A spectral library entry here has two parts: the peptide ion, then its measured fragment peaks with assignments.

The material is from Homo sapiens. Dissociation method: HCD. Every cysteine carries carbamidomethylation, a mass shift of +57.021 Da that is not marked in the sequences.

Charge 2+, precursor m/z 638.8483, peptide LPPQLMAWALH
110.072 19 H immonium
120.081 5
126.055 3
129.103 2
133.054 1
133.061 23
133.086 17
133.094 2
136.076 3
147.048 2
147.113 2
156.077 65 y1+
157.134 3 int(AL-CO)
177.112 5
183.135 4
183.150 73 a2+
185.129 4 int(AL)
185.164 3
204.098 2
211.144 49 b2+
226.119 15 int(PQ)
269.161 13 y2+
316.129 2
323.172 3 int(PPQ)
339.203 5 int(PQL)
340.199 12 y3+
381.538 2
408.264 4 a4+
413.244 2
436.255 14 b4+
510.264 8
526.276 4 y4+
533.778 9 y9++
537.318 17
542.284 3
549.343 8 b5+
567.300 4 int(PPQLM)
573.288 4
582.305 46 y10++
597.314 9 y5+
610.342 3
623.358 4
680.381 3 b6+
728.359 22 y6+
752.399 9
779.378 4
824.412 5
841.438 15 y7+
865.500 3
895.453 10
911.485 13
980.523 4
1008.532 12 b9+
1048.542 3
1066.549 100 y9+
1093.585 4
1187.576 3
Reliability: 99%

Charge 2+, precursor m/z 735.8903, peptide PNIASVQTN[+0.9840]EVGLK
101.072 6 Q immonium
110.072 6
120.081 10
129.103 26 y1-H2O+
130.087 12 y1-NH3+
131.119 23
136.076 5
143.118 11
147.114 22 y1+
167.082 7
171.113 8
175.120 6
184.109 6 a2+
185.166 11
199.181 100
200.141 6
201.124 10
208.098 5
212.104 68 b2+
213.161 17
225.125 13
227.177 33
228.136 9
229.119 6
240.136 7 int(ASV-H2O)
242.151 32
244.168 7
258.145 6 int(ASV)
261.159 6
284.198 17
286.141 8 int(EVG)
297.194 5 a3+
313.188 5
317.219 6 y3+
325.189 27 b3+
351.204 5
363.188 8
396.227 10 b4+
399.226 6 int(EVGL)
416.289 10 y4+
453.247 5
477.232 15
545.333 8 y5+
590.318 17
655.311 5
660.365 8 y6+
705.344 20
718.356 5
761.409 10 y7+
819.429 5
859.433 5
872.438 8 y8-NH3+
875.450 76
889.464 7 y8+
901.447 10
988.535 14 y9+
1000.506 5
1031.531 9
1075.565 14 y10+
1101.621 45
1102.623 62
1146.601 12 y11+
1158.572 5
1229.606 10
Reliability: 90%